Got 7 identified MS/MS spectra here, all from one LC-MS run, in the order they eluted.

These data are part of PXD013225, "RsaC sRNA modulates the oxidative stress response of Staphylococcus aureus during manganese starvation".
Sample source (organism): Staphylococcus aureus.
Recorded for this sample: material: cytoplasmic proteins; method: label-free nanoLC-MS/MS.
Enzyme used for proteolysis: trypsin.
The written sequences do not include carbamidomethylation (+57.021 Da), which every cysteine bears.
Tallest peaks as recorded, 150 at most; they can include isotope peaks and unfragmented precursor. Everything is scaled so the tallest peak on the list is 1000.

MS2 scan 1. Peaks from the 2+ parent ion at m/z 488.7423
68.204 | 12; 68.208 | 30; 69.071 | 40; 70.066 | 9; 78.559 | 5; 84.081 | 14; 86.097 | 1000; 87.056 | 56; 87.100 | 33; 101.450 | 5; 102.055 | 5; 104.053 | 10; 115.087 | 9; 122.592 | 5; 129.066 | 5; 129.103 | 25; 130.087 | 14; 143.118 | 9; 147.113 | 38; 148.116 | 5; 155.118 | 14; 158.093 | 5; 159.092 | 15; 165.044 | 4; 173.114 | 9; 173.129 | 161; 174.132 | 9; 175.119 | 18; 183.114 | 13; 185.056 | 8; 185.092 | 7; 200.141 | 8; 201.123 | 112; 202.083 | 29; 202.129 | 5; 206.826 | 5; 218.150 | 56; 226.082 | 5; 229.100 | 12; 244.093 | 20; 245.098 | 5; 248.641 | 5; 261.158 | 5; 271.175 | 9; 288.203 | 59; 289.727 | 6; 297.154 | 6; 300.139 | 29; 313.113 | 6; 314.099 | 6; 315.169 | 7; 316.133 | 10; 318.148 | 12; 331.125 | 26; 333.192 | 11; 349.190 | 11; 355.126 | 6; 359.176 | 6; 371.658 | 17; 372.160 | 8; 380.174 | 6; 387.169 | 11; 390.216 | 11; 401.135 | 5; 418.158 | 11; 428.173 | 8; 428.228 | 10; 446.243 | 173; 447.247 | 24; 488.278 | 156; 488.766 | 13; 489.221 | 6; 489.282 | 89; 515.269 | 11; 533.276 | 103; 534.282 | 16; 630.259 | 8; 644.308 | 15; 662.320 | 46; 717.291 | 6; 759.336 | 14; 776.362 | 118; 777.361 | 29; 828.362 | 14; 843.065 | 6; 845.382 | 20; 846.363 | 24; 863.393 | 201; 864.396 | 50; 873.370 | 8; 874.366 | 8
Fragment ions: {"147.113": "y(1)", "218.150": "y(2)", "349.190": "y(3)", "446.243": "y(4)", "533.276": "y(5)", "662.320": "y(6)", "776.362": "y(7)", "863.393": "y(8)", "201.123": "b(2)", "315.169": "b(3)", "759.336": "b(7)", "129.103": "y(1)-H2O", "130.087": "y(1)-NH3", "200.141": "y(2)-H2O", "515.269": "y(5)-H2O", "644.308": "y(6)-H2O", "380.174": "y(7)-NH3²⁺", "845.382": "y(8)-H2O", "846.363": "y(8)-NH3", "183.114": "b(2)-H2O", "297.154": "b(3)-H2O", "173.129": "a(2)", "185.092": "internal SP", "202.083": "internal SN", "226.082": "internal NE-H2O", "229.100": "internal PM", "244.093": "internal NE", "300.139": "internal PMA", "313.113": "internal SNE-H2O", "316.133": "internal SPM", "331.125": "internal SNE", "387.169": "internal SPMA", "418.158": "internal SNES", "70.066": "imm. P", "84.081": "imm. K-NH3", "86.097": "imm. L/I", "87.056": "imm. N", "102.055": "imm. E", "104.053": "imm. M", "87.100": "imm. L/I isotope", "148.116": "y(1) isotope", "174.132": "a(2) isotope", "202.129": "b(2) isotope", "245.098": "internal NE isotope", "447.247": "y(4) isotope", "534.282": "y(5) isotope", "777.361": "y(7) isotope", "864.396": "y(8) isotope"}
Interpretation: ISNESPMAK
Conf.: 99%
Chemical formula: C40H69N11O15S

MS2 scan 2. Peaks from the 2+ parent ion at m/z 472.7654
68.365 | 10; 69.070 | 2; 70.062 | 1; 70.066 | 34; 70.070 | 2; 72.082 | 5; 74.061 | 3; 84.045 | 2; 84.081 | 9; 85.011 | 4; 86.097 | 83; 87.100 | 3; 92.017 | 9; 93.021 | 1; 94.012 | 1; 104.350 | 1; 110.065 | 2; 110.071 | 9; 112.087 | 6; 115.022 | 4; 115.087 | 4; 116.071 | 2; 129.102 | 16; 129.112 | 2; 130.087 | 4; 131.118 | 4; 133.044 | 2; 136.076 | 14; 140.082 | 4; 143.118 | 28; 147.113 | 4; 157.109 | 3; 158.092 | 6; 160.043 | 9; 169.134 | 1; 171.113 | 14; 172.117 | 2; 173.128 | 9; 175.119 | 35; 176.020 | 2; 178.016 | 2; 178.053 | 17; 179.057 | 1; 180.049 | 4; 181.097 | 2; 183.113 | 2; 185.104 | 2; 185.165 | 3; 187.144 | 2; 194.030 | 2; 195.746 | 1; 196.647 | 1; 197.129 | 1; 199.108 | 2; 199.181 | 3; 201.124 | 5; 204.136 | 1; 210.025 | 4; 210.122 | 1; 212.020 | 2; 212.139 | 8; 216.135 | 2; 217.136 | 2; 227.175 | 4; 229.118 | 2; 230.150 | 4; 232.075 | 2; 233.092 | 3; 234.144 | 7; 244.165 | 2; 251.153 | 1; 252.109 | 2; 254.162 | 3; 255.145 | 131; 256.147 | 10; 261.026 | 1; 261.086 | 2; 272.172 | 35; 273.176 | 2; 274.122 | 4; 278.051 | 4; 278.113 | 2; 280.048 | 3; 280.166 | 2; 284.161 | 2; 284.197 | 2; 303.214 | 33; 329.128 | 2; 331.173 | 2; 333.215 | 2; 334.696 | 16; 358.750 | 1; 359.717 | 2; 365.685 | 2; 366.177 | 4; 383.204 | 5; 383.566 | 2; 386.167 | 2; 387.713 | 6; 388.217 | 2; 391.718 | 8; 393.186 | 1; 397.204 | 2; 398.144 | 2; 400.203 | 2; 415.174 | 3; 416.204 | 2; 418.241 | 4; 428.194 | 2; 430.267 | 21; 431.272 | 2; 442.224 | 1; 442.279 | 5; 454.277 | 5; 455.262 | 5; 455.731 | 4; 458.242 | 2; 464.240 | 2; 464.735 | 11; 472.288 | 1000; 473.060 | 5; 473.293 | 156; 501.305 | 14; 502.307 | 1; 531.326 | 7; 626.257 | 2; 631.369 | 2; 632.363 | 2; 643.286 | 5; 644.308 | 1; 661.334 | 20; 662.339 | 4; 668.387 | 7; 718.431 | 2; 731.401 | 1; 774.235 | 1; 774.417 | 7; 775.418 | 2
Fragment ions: {"147.113": "y(1)", "234.144": "y(2)", "333.215": "y(3)", "430.267": "y(4)", "501.305": "y(5)", "251.153": "y(5)²⁺", "661.334": "y(6)", "331.173": "y(6)²⁺", "774.417": "y(7)", "387.713": "y(7)²⁺", "171.113": "b(2)", "284.197": "b(3)", "129.102": "y(1)-H2O", "130.087": "y(1)-NH3", "216.135": "y(2)-H2O", "644.308": "y(6)-NH3", "143.118": "a(2)", "284.161": "internal PVS", "329.128": "internal CAP", "428.194": "internal CAPV", "458.242": "internal LICA", "70.066": "imm. P", "72.082": "imm. V", "84.081": "imm. K-NH3", "86.097": "imm. L/I", "133.044": "imm. C(cam)", "87.100": "imm. L/I isotope", "172.117": "b(2) isotope", "388.217": "y(7)²⁺ isotope", "431.272": "y(4) isotope", "502.307": "y(5) isotope", "662.339": "y(6) isotope", "775.418": "y(7) isotope"}
Interpretation: GLICAPVSK
Conf.: 99%
Chemical formula: C41H73N11O12S
Likely co-fragmented peptide: YNHLDKR/2 at m/z 473.25, with y(1) 175.119, b(2) 278.113, y(2) 303.214, b(3) 415.174, y(3) 418.241, y(4) 531.326, b(5) 643.286, y(5) 668.387

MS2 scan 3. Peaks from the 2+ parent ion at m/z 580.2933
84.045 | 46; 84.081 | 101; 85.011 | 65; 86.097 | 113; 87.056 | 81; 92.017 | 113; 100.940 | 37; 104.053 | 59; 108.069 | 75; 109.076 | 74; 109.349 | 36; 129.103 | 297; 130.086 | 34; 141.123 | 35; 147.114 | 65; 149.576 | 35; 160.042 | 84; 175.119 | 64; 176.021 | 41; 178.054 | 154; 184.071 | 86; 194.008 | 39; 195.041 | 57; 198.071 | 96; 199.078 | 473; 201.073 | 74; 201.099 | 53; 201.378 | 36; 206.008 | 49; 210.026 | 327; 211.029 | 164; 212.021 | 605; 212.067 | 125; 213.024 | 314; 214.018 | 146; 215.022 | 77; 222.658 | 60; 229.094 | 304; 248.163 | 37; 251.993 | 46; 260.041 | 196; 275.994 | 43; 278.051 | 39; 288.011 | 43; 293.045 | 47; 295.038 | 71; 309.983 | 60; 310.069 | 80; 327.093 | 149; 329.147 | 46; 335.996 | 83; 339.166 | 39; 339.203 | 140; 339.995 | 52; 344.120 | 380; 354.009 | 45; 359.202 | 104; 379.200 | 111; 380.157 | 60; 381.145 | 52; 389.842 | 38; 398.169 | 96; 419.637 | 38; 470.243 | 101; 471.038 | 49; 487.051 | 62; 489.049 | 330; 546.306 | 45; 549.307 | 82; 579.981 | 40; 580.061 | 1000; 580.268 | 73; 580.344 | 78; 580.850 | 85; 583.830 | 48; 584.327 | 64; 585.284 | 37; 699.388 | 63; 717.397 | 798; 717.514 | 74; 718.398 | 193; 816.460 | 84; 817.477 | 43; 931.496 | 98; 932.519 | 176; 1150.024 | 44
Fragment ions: {"147.114": "y(1)", "248.163": "y(2)", "379.200": "y(3)", "549.307": "y(5)", "717.397": "y(7)", "359.202": "y(7)²⁺", "816.460": "y(8)", "931.496": "y(9)", "229.094": "b(2)", "344.120": "b(3)", "129.103": "y(1)-H2O", "130.086": "y(1)-NH3", "699.388": "y(7)-H2O", "212.067": "b(2)-NH3", "327.093": "b(3)-NH3", "87.056": "a(1)", "201.099": "a(2)", "329.147": "internal NDV", "339.203": "internal PAGI", "470.243": "internal PAGIM", "84.081": "imm. K-NH3", "86.097": "imm. L/I", "104.053": "imm. M", "718.398": "y(7) isotope"}
Interpretation: NNDVPAGIMTK
Conf.: 99%
Chemical formula: C48H82N14O17S

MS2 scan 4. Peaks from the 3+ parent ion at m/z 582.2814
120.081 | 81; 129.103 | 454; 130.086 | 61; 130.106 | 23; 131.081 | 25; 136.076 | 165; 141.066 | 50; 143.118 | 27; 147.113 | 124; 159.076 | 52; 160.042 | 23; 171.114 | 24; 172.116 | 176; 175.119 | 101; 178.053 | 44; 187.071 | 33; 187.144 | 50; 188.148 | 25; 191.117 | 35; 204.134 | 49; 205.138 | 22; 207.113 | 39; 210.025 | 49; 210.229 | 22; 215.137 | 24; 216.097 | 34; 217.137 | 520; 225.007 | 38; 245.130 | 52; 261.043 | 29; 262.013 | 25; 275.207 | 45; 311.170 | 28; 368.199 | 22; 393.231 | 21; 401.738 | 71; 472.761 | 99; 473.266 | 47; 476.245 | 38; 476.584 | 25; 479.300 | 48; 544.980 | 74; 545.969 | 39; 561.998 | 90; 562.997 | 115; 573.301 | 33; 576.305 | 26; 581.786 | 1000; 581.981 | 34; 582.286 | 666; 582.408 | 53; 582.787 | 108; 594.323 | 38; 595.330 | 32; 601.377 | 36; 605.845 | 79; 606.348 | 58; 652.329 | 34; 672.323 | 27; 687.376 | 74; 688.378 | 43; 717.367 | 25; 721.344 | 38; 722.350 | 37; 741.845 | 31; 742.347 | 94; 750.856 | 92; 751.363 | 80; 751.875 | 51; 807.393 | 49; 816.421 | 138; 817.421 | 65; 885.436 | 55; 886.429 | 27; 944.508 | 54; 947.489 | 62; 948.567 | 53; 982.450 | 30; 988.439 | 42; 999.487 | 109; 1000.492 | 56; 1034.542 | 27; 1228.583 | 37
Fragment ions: {"147.113": "y(1)", "275.207": "y(2)", "479.300": "y(4)", "594.323": "y(5)", "885.436": "y(7)", "999.487": "y(8)", "1228.583": "y(10)", "750.856": "y(13)²⁺", "807.393": "y(14)²⁺", "245.130": "b(2)", "129.103": "y(1)-H2O", "130.086": "y(1)-NH3", "576.305": "y(5)-H2O", "982.450": "y(8)-NH3", "741.845": "y(13)-H2O²⁺", "742.347": "y(13)-NH3²⁺", "217.137": "a(2)", "120.081": "imm. F", "136.076": "imm. Y", "130.106": "y(1)-H2O isotope", "751.363": "y(13)²⁺ isotope", "1000.492": "y(8) isotope"}
Interpretation: MLGTNTQNYQDGFKK
Conf.: 99%
Chemical formula: C75H117N21O25S

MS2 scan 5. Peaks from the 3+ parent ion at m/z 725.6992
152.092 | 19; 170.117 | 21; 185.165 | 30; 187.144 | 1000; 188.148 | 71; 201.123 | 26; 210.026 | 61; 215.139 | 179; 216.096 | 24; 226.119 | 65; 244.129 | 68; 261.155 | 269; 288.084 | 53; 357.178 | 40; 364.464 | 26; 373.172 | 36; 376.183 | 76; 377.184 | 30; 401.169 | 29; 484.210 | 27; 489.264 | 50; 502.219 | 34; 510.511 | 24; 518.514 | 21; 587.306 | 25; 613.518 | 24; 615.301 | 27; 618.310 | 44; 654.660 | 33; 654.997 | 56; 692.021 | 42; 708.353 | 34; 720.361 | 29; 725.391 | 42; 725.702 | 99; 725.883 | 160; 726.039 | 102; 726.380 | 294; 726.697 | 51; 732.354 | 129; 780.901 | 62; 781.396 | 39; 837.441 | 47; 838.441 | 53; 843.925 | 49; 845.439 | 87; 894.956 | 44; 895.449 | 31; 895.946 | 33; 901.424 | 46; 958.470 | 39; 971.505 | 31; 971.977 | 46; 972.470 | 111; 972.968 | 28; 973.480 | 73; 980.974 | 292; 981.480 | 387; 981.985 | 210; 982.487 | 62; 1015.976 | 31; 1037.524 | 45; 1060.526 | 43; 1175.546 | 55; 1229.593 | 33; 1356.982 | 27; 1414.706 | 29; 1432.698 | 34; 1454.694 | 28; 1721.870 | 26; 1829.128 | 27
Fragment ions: {"261.155": "y(2)", "376.183": "y(3)", "489.264": "y(4)", "618.310": "y(5)", "732.354": "y(6)", "845.439": "y(7)", "1060.526": "y(9)", "1175.546": "y(10)", "1432.698": "y(12)", "780.901": "y(13)²⁺", "837.441": "y(14)²⁺", "894.956": "y(15)²⁺", "980.974": "y(17)²⁺", "1037.524": "y(18)²⁺", "692.021": "y(18)³⁺", "215.139": "b(2)", "502.219": "b(5)", "615.301": "b(6)", "843.925": "b(15)²⁺", "244.129": "y(2)-NH3", "1414.706": "y(12)-H2O", "971.977": "y(17)-H2O²⁺", "972.470": "y(17)-NH3²⁺", "484.210": "b(5)-H2O", "187.144": "a(2)", "587.306": "a(6)", "725.702": "parent³⁺", "216.096": "internal SQ", "288.084": "internal GDD", "357.178": "internal LNE", "373.172": "internal EKD", "401.169": "internal LGDD", "188.148": "a(2) isotope", "377.184": "y(3) isotope", "726.039": "parent³⁺ isotope", "781.396": "y(13)²⁺ isotope", "972.968": "y(17)-NH3²⁺ isotope", "981.480": "y(17)²⁺ isotope", "981.985": "y(17)²⁺ 2nd isotope", "982.487": "y(17)²⁺ 3rd isotope"}
Interpretation: TLGDDIKEKDSQLNEIDNK
Conf.: 99%
Chemical formula: C90H151N25O37

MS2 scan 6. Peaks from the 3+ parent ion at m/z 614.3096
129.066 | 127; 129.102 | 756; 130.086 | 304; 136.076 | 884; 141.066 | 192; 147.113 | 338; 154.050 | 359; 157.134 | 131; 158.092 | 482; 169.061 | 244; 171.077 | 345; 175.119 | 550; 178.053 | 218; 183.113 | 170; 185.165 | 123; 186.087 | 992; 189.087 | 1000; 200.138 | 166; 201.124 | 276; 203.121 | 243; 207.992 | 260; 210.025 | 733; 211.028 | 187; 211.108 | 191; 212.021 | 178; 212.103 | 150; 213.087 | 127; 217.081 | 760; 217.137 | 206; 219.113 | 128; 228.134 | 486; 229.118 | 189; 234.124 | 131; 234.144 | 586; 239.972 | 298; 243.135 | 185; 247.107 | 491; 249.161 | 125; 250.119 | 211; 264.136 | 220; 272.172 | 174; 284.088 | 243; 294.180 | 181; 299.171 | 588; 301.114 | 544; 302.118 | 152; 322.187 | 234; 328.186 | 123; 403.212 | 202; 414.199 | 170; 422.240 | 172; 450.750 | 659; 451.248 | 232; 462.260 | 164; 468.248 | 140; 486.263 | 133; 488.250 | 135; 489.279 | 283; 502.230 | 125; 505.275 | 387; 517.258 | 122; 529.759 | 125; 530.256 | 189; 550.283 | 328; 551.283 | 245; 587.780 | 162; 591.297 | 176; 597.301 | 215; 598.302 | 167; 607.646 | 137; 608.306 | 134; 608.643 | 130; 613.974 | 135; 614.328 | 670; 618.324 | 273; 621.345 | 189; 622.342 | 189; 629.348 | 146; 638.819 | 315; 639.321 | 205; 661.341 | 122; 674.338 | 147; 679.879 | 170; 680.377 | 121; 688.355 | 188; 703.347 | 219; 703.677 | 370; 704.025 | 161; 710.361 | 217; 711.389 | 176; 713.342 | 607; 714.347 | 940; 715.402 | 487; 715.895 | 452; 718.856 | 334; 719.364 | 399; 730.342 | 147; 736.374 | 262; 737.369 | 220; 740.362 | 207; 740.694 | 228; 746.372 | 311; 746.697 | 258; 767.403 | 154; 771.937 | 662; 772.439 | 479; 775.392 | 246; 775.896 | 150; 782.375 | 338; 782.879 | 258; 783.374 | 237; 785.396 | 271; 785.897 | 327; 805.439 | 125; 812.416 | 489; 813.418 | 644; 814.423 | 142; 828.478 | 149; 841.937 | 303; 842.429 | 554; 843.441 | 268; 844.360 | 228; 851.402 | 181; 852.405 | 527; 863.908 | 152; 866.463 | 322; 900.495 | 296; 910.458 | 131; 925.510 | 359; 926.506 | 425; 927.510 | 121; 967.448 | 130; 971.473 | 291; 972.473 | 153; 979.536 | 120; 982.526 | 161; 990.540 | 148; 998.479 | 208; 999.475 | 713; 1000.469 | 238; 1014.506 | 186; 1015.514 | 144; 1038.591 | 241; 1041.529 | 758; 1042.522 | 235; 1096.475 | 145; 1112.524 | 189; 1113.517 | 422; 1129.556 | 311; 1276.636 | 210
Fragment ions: {"147.113": "y(1)", "234.144": "y(2)", "462.260": "y(4)", "591.297": "y(5)", "866.463": "y(7)", "979.536": "y(8)", "661.341": "y(11)²⁺", "718.856": "y(12)²⁺", "775.392": "y(13)²⁺", "129.102": "y(1)-H2O", "130.086": "y(1)-NH3", "502.230": "b(4)-H2O", "844.360": "b(7)-H2O", "264.136": "a(2)", "608.306": "parent-H2O³⁺", "136.076": "imm. Y", "608.643": "parent-H2O³⁺ isotope", "719.364": "y(12)²⁺ isotope", "775.896": "y(13)²⁺ isotope"}
Interpretation: QYLDNNNLFKEVESK
Conf.: 90%
Chemical formula: C81H125N21O28

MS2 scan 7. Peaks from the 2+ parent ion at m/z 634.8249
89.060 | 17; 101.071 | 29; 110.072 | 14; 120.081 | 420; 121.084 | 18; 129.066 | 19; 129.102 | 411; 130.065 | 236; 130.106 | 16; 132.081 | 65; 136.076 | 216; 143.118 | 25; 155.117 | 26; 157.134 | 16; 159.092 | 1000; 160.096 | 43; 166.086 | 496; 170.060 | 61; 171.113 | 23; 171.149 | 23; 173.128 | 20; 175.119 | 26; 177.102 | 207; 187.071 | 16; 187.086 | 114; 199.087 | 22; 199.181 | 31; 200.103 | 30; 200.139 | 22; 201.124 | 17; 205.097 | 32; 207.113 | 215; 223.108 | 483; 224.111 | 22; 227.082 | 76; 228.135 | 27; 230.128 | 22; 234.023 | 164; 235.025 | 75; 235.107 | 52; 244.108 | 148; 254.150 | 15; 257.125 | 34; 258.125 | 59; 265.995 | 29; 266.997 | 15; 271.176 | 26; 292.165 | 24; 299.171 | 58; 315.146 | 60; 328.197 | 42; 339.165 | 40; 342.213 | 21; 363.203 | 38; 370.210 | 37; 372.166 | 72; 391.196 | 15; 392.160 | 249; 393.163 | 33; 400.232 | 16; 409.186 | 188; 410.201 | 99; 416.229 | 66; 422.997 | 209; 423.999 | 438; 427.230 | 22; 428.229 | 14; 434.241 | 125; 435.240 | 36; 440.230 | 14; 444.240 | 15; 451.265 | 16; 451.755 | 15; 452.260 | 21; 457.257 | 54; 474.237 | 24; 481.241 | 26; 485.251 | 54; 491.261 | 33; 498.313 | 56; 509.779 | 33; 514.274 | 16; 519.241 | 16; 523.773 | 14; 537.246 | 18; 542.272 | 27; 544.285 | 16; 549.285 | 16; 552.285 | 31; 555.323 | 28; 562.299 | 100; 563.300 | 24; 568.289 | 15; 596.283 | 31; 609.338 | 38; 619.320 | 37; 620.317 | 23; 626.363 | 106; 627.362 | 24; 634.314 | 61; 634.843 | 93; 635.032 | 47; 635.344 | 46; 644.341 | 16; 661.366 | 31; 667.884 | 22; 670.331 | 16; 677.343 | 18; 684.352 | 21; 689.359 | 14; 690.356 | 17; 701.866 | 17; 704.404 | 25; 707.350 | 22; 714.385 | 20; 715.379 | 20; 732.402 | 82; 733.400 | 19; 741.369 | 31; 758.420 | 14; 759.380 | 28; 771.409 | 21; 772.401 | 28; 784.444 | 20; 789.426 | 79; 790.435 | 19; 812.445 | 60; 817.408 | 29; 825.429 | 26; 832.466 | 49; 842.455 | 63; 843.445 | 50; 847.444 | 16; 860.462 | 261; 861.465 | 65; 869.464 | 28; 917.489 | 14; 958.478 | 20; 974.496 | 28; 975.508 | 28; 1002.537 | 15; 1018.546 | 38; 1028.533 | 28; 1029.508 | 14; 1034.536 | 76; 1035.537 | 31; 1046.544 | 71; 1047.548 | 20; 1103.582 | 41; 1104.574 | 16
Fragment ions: {"166.086": "y(1)", "223.108": "y(2)", "409.186": "y(3)", "537.246": "y(5)", "707.350": "y(7)", "1034.536": "y(10)", "235.107": "b(2)", "363.203": "b(3)", "434.241": "b(4)", "562.299": "b(5)", "619.320": "b(6)", "732.402": "b(7)", "789.426": "b(8)", "860.462": "b(9)", "1046.544": "b(10)", "523.773": "b(10)²⁺", "552.285": "b(11)²⁺", "205.097": "y(2)-H2O", "416.229": "b(4)-H2O", "544.285": "b(5)-H2O", "715.379": "b(7)-NH3", "771.409": "b(8)-H2O", "772.401": "b(8)-NH3", "842.455": "b(9)-H2O", "1028.533": "b(10)-H2O", "1029.508": "b(10)-NH3", "207.113": "a(2)", "704.404": "a(7)", "832.466": "a(9)", "1018.546": "a(10)", "129.066": "internal GA", "143.118": "internal GL-CO", "171.113": "internal GL", "200.103": "internal AQ", "200.139": "internal KA", "228.135": "internal GLG", "230.128": "internal AW-CO", "244.108": "internal WG", "257.125": "internal AQG", "258.125": "internal AW", "292.165": "internal YK", "299.171": "internal QGL", "315.146": "internal GAW", "328.197": "internal KAQ", "370.210": "internal AQGL", "372.166": "internal GAWG", "428.229": "internal LGAW", "491.261": "internal YKAQ", "101.071": "imm. Q", "120.081": "imm. F", "136.076": "imm. Y", "159.092": "imm. W", "121.084": "imm. F isotope", "160.096": "imm. W isotope", "224.111": "y(2) isotope", "563.300": "b(5) isotope", "733.400": "b(7) isotope", "790.435": "b(8) isotope", "861.465": "b(9) isotope", "1035.537": "y(10) isotope", "1047.548": "b(10) isotope"}
Interpretation: AYKAQGLGAWGF
Conf.: 99%
Chemical formula: C61H85N15O15